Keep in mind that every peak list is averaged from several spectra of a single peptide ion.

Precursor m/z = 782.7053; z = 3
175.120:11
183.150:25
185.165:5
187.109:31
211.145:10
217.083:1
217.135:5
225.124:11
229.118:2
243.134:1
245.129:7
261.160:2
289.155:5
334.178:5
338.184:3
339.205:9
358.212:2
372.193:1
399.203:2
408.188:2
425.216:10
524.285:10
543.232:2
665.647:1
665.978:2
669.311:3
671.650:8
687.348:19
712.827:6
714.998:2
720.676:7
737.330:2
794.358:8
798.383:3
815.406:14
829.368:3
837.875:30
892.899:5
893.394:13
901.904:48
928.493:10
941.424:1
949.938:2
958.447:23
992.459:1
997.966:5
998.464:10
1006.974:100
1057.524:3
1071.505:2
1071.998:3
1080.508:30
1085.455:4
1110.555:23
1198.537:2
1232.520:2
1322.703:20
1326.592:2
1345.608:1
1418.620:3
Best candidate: SVFPIQSYSGNSELQYVSYR and a sodium ion in place of a proton (+21.982 Da), position not fixed by the fragments (firm, 99%)
Protein's organism: Escherichia coli
Assigned peaks:
175.120,y1
183.150,PI-CO internal
187.109,b2
211.145,PI internal
217.135,FP-CO internal
245.129,FP internal
334.178,b3
338.184,y2
339.205,PIQ internal
358.212,FPI internal
399.203,y6-H2O 2+
408.188,y3-NH3
425.216,y3
524.285,y4
669.311,y11 2+
671.650,y17 3+
687.348,y5
712.827,y12 2+
720.676,y18 3+
794.358,y13 2+
798.383,y6-NH3
815.406,y6
829.368,y14-NH3 2+
837.875,y14 2+
892.899,y15-H2O 2+
893.394,y15-NH3 2+
901.904,y15 2+
928.493,y7
949.938,y16-NH3 2+
958.447,y16 2+
997.966,y17-H2O 2+
998.464,y17-NH3 2+
1006.974,y17 2+
1071.505,y18-H2O 2+
1071.998,y18-NH3 2+
1080.508,y18 2+
1418.620,b13

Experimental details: This one is from Escherichia coli. Note that fragmentation was by HCD.